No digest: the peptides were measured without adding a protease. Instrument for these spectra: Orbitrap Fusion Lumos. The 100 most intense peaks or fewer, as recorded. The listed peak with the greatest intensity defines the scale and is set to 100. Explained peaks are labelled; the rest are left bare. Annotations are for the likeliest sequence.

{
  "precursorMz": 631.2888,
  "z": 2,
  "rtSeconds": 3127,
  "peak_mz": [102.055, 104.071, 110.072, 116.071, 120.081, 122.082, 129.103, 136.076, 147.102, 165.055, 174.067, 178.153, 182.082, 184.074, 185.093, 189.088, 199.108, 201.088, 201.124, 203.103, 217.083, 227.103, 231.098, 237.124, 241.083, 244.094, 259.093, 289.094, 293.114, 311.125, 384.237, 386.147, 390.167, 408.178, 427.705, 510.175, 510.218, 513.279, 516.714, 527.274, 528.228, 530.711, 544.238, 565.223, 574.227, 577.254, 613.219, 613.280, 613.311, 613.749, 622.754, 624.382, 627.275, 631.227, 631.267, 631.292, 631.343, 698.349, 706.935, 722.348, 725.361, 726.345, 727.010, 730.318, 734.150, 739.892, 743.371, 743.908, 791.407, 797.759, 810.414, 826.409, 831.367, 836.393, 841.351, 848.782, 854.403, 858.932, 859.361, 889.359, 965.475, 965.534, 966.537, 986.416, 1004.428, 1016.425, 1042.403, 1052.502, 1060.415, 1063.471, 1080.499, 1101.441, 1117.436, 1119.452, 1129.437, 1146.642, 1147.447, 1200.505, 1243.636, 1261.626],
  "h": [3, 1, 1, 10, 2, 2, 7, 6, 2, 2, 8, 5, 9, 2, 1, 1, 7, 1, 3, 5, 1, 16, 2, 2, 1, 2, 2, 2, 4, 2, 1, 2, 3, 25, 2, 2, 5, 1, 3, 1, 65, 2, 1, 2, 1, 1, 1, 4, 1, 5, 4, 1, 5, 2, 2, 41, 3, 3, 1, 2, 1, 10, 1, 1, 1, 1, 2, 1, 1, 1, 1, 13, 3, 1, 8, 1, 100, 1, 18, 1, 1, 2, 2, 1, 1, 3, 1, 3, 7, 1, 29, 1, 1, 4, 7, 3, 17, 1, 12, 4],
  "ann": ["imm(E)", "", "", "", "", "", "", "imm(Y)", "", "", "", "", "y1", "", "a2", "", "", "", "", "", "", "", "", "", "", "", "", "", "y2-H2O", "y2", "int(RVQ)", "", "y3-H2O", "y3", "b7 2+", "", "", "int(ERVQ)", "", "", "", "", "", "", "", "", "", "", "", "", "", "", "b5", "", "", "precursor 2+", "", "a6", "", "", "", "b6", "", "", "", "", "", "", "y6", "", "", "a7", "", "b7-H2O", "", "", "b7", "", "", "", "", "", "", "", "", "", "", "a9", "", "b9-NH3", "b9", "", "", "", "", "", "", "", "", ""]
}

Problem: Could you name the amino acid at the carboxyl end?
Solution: Residue: tyrosine (Y).

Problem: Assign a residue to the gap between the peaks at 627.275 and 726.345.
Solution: Peak-to-peak difference 99.070; matches valine (V), residue mass 99.068.

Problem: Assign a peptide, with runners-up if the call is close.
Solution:
1) [Gln->pyro-Glu]-QTEERVQPEY | almost certain, 98%

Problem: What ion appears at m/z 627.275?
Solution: m/z 627.275 is identified as b5, representing the first 5 residues (QTEER), charge 1+.

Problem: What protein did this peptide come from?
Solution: RAB6A-GEF complex partner protein 2 (RGP1, Q92546), residues 260 to 269.